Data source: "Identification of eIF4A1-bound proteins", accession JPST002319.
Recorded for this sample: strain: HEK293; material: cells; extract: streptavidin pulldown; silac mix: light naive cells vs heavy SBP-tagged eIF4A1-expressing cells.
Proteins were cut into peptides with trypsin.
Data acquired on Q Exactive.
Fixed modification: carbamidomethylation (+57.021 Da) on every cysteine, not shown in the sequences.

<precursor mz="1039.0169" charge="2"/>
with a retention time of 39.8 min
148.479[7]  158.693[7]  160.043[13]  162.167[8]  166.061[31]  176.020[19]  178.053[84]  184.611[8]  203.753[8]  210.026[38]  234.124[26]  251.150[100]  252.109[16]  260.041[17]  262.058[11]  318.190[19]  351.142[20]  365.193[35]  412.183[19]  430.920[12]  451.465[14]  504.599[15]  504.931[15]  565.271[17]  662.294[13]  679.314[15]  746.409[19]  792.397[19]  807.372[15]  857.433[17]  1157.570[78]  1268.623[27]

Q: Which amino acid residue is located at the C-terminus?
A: Lysine (K)

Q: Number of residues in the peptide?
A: 17 residues in total.

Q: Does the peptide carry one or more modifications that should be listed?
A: Yes. On the peptide: a heavy SILAC label on K13 and a heavy SILAC label on K17.

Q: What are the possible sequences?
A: IHNAENIQPGEQK[Label:13C(6)15N(2)]YEYK[Label:13C(6)15N(2)]
How sure: 99%
Other possibilities: none

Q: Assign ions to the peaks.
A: b2 (251.150), int. HN (252.109), y2 (318.190), b3 (365.193), int. QPGE (412.183), b5 (565.271), b6-NH3 (662.294), b6 (679.314), y5 (746.409), b7 (792.397), y6-NH3 (857.433), y9 (1157.570), y10-NH3 (1268.623)